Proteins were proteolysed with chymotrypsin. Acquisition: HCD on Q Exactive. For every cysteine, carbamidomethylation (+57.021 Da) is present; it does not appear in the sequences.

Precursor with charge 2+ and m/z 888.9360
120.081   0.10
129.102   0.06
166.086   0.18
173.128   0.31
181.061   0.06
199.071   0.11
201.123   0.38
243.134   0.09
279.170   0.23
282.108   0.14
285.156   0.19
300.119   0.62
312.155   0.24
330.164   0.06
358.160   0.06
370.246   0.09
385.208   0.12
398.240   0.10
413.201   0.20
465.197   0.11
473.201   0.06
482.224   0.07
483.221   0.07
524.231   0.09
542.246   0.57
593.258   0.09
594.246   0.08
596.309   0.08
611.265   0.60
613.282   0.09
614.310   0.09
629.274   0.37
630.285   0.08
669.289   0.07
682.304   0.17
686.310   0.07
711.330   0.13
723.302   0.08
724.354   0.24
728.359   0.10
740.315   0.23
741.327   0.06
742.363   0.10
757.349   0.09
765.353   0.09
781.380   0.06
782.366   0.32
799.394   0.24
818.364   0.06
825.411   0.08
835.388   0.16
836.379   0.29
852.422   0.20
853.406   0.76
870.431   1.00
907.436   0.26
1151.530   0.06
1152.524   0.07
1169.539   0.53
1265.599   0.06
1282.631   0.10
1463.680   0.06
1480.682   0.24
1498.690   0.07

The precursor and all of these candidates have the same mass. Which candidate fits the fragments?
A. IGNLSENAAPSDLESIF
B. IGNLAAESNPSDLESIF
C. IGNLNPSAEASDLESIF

Select A (IGNLSENAAPSDLESIF). Totals of matched b and y ions: 12 for A, 9 for B and 8 for C.

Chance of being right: 99%
Fragment ions:
120.081	imm. F
166.086	y(1)
173.128	internal LS-28
201.123	internal LS
243.134	internal LE
279.170	y(2)
282.108	internal PSD-18
285.156	b(3)
300.119	internal PSD
312.155	internal LSE-18
330.164	internal LSE
358.160	internal DLE
370.246	a(4)
398.240	b(4)
413.201	internal PSDL
542.246	internal PSDLE
596.309	b(6)-18
614.310	b(6)
629.274	internal PSDLES
711.330	b(7)-17
728.359	b(7)
781.380	b(8)-18
782.366	b(8)-17
799.394	b(8)
852.422	b(9)-18
853.406	b(9)-17
870.431	b(9)
907.436	y(8)
1151.530	b(12)-18
1152.524	b(12)-17
1169.539	b(12)
1265.599	b(13)-17
1282.631	b(13)
1480.682	b(15)-18
1498.690	b(15)